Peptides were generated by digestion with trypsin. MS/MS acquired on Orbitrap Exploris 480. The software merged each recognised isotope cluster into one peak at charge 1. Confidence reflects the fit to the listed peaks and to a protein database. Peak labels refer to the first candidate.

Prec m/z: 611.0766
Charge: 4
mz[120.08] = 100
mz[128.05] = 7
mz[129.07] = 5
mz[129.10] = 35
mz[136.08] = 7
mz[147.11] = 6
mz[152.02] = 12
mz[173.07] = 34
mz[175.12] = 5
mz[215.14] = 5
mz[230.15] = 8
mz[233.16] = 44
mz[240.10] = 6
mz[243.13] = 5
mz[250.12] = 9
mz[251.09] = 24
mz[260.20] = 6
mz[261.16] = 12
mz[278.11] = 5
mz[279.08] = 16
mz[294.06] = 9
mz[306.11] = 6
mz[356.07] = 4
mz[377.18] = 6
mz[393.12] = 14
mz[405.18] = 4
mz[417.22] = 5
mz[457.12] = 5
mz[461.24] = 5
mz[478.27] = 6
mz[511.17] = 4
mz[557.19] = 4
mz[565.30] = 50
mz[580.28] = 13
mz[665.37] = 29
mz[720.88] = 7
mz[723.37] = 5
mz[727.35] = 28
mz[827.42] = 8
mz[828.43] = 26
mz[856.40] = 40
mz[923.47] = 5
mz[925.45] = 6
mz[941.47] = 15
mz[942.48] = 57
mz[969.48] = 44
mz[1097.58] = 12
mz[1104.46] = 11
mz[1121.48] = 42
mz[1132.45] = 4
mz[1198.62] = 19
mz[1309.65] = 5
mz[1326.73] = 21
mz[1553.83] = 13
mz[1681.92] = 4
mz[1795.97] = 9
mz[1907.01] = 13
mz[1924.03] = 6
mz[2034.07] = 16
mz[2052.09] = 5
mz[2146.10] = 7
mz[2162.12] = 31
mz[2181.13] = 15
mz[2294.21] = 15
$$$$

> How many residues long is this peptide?
Length: 19 residues.

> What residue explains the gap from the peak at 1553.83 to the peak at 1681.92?
The step is 128.09; lysine (K) has residue mass 128.09 and matches it.

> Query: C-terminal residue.
Arginine (R)

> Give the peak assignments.
y1 +R 175.12; y3 +QN 417.22; y4 +Y 580.28; y5 +F 727.35; y6 +Q[+0.9840] 856.40; y7 +L 969.48; y8 +K 1097.58; y9 +T 1198.62; y11 2+ +LE 720.88; y12 +L 1553.83; y13 +K 1681.92; y14 +N 1795.97; y15 +Q 1924.03; y16 +Q 2052.09; y17 +E 2181.13; y18 +L 2294.21; b2 +FL 261.16; y10-H2O 1309.65; y15-NH3 1907.01; y16-H2O 2034.07; a2 233.16; int LE-CO 215.14; int TK 230.15; int LE 243.13; F immonium 120.08; Y immonium 136.08

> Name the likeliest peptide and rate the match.
1. FLEQQNKLLETKLQ[+0.9840]FYQNR	0.99